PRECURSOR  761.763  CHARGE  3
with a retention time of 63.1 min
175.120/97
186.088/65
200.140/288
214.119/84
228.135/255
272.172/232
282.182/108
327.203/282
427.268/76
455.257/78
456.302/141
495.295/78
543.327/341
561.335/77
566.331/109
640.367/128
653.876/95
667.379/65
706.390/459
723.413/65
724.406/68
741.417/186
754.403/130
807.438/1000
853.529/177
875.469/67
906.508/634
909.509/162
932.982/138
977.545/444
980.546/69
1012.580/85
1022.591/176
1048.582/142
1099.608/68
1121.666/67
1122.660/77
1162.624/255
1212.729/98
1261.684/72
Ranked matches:
- NLVEK(+56.03)TPALVNAAVTYSK(+56.03)PR (confidence 0.85)
PTMs: propionylation on K5 and propionylation on K18 | Chemical formula: C103H171N27O31 | Matched intensity: 84% | Bond coverage: 16 of 19 | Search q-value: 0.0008 | Protein match: ATP synthase F(0) complex subunit g, mitochondrial (ATP5MG, O75964) | Residues: 7-26 | Residues whose order the peaks leave open: N1-L2, E4-K5, S17-K18
Assignments:
175.120/97 = y1
186.088/65 = int(NA)
200.140/288 = a2
214.119/84 = int(VN)
228.135/255 = b2
272.172/232 = y2
282.182/108 = int(K(+56.03)P)
327.203/282 = b3
427.268/76 = ?
455.257/78 = b8++
456.302/141 = ?
495.295/78 = int(PALVN)
543.327/341 = y4
561.335/77 = b10++
566.331/109 = int(PALVNA)
640.367/128 = b5
653.876/95 = b12++
667.379/65 = ?
706.390/459 = y5
723.413/65 = y13++
724.406/68 = ?
741.417/186 = b6
754.403/130 = ?
807.438/1000 = y6
853.529/177 = ?
875.469/67 = ?
906.508/634 = y7
909.509/162 = b8
932.982/138 = ?
977.545/444 = y8
980.546/69 = ?
1012.580/85 = ?
1022.591/176 = b9
1048.582/142 = y9
1099.608/68 = ?
1121.666/67 = b10
1122.660/77 = b10 isotope
1162.624/255 = y10
1212.729/98 = ?
1261.684/72 = y11

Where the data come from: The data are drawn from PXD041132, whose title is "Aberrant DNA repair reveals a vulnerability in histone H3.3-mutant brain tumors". Sample from Homo sapiens. The study asks how pediatric glioma histone H3.3 mutations (K27M, G34R, G34V) affect histone modifications alongside aberrant DNA repair. U2OS cells expressing SNAP-tagged wild-type or mutant H3.3 were extracted, and histone bands were profiled for post-translational modifications by label-free LC-MS/MS, with solvent blanks included. Sample details: strain: U2OS; material: cells (histone gel bands from total extract). Digested with trypsin. The fragmentation method was HCD, and the measurements were made on Q Exactive HF.